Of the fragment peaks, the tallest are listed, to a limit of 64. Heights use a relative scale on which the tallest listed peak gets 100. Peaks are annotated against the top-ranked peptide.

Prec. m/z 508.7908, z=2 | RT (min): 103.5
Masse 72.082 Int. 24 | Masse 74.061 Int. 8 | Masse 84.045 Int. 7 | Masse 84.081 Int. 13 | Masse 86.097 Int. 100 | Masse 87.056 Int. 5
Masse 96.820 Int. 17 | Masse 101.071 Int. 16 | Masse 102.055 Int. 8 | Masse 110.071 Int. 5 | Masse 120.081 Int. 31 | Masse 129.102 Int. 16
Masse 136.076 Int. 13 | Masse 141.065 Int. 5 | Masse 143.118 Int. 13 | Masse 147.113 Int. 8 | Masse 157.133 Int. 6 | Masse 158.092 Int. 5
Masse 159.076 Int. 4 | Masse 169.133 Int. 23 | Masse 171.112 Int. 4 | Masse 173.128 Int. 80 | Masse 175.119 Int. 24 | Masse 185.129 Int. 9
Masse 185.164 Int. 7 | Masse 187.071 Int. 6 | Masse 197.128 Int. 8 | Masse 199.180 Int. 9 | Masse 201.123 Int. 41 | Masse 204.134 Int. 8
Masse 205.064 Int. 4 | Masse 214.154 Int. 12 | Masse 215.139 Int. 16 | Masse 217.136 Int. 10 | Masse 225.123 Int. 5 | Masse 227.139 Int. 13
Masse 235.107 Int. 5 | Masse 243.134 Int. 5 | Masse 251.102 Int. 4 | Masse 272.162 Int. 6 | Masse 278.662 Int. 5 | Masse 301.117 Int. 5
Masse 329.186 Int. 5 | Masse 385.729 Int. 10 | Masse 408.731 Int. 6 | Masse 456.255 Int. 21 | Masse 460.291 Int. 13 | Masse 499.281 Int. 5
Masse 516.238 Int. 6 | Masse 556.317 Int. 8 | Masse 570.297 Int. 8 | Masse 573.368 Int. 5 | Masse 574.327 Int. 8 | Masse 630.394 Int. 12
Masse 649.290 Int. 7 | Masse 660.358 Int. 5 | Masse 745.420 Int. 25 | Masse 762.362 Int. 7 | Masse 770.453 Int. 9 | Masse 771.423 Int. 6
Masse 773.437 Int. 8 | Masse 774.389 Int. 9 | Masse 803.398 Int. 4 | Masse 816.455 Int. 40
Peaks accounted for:
175.119: y1 +R
460.291: y4 +TIA
573.368: y5 +L
630.394: y6 +G
745.420: y7 +N[Deamidated]
816.455: y8 +A
408.731: y8 2+
201.123: b2 +SL
272.162: b3 +A
771.423: b8
158.092: y1-NH3
173.128: a2
143.118: int. GL-CO
157.133: int. LA-CO
159.076: int. AN[Deamidated]-CO
171.112: int. GL
185.129: int. LA
187.071: int. AN[Deamidated]
197.128: int. LT-H2O
215.139: int. LT
74.061: immonium T
86.097: immonium L/I
Call: SLAN[Deamidated]GLTIAR - 99%
Chemical formula: C43H77N13O15
Theoretical neutral mass: 1015.5662 Da
Intensity explained: 52%
Bonds covered: 7 of 9
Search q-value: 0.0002
Measured neutral mass: 1015.567 Da
Stretches of unproven order: S1-L2, T7-I8

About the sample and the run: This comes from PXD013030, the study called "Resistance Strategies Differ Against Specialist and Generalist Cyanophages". Experimental condition: organism: Synechococcus; treatment: uninfected. Peptides were generated by digestion with trypsin. The fragmentation method was HCD, and the measurements were made on Q Exactive.